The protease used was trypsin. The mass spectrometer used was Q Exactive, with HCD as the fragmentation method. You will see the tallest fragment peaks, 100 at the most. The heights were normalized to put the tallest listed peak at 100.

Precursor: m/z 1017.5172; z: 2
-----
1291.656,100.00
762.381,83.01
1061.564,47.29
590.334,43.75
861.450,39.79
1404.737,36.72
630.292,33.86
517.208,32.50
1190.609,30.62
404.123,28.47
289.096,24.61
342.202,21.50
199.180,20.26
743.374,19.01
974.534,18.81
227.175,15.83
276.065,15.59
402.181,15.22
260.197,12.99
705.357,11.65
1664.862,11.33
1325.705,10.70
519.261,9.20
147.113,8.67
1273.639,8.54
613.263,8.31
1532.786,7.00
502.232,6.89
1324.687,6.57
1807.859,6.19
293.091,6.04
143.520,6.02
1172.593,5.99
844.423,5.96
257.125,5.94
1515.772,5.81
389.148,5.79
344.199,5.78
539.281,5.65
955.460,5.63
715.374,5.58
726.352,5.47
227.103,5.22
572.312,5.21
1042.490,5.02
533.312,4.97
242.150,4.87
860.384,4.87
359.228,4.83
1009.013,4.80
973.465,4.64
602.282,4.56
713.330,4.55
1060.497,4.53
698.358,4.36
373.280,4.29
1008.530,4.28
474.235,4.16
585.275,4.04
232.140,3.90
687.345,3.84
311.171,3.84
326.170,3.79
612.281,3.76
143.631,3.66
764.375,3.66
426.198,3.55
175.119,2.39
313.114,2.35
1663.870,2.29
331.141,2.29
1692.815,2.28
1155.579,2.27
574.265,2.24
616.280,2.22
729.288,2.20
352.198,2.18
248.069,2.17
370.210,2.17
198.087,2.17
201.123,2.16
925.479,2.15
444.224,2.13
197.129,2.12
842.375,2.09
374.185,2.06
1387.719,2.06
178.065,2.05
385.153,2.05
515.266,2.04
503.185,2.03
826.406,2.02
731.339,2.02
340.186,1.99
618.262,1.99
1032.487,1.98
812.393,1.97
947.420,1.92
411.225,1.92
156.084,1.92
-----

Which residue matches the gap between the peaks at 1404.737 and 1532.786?
The difference is 128.049, which corresponds to glutamine (Q), residue mass 128.059.

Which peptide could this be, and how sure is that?
LLDC[+57.0215]QITESLVGDGC[+57.0215]ILK 99%

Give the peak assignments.
y1 147.113
a2 199.180
int SL 201.123
b2 227.175
int QI 242.150
int DC[+57.0215]-CO 248.069
y2 260.197
int DC[+57.0215] 276.065
int C[+57.0215]Q 289.096
int GC[+57.0215]I 331.141
b3 342.202
y3 373.280
int LDC[+57.0215] 389.148
int C[+57.0215]QI 402.181
int DC[+57.0215]Q 404.123
int GC[+57.0215]IL 444.224
a4 474.235
b4 502.232
int LDC[+57.0215]Q 517.208
y4 533.312
y5 590.334
b5-H2O 612.281
b5-NH3 613.263
b5 630.292
y6-H2O 687.345
y6 705.357
b6-NH3 726.352
b6 743.374
y7 762.381
b7-H2O 826.406
b7 844.423
y8 861.450
b8-H2O 955.460
b8 973.465
y9 974.534
b9-H2O 1042.490
b9 1060.497
y10 1061.564
b10-H2O 1155.579
y11-H2O 1172.593
y11 1190.609
y12-H2O 1273.639
y12 1291.656
y13-NH3 1387.719
y13 1404.737
y14-NH3 1515.772
y14 1532.786
y15 1692.815
y16 1807.859